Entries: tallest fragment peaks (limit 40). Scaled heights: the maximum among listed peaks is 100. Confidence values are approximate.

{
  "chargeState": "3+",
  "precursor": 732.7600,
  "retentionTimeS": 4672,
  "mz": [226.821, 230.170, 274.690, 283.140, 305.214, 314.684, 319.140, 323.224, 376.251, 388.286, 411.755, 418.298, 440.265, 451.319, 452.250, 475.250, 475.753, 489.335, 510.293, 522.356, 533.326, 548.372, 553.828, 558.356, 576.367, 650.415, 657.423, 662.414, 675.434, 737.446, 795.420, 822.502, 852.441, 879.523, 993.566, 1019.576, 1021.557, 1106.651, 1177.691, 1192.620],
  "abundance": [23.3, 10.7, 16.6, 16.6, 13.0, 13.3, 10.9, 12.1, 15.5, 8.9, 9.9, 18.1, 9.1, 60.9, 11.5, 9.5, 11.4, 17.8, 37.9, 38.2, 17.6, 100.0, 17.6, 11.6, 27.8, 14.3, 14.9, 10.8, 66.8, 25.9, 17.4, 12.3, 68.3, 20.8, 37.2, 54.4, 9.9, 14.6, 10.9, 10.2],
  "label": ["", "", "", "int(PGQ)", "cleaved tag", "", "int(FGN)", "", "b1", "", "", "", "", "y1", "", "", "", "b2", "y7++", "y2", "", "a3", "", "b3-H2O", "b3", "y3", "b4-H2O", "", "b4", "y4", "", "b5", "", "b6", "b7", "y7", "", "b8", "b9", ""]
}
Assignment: (+304.21)-AISVFGNLAPGQSQAK(+304.21)
Certainty: 0.99
Runners-up: none
Molecular formula: C86[13C]14H164N22[15N]4O28; Precursor mass error: +1.0 ppm; Bond coverage: 13 of 15; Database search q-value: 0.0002; Species: Bdellovibrio bacteriovorus; Observed mass: 2195.258 Da

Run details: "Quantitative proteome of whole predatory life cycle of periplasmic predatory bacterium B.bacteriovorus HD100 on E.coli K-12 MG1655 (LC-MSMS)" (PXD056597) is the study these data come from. The material is from Bdellovibrio bacteriovorus HD100. The sample: strain: HD100 and K-12 MG1655; material: cell pellet; genotype: wild type; medium: Ca/HEPES buffer. Digest: trypsin. Note that the instrument was Orbitrap Fusion Lumos.